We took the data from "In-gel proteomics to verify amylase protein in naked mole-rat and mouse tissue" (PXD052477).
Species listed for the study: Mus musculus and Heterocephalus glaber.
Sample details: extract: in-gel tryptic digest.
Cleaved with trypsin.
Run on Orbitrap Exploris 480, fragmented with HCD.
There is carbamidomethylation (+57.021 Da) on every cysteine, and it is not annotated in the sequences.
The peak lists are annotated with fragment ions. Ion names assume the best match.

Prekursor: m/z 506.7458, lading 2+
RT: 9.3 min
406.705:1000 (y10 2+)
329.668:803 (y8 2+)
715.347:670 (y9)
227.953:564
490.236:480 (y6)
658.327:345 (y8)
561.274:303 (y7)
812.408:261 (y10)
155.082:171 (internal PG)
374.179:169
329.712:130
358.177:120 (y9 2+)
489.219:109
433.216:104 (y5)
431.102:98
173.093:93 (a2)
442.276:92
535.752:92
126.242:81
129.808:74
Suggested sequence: EAPGPAGGGGSR
P(correct): 99%
Not ruled out: none in contention
Calculated mass: 1011.4734 Da | Error: +3.6 ppm | Share of listed intensity explained: 76% | Bonds covered: 6 of 11 | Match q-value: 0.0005 | Organism: Heterocephalus glaber | Precursor neutral mass: 1011.477 Da | Order not fixed by the main ion series: E1-A2, G8-R12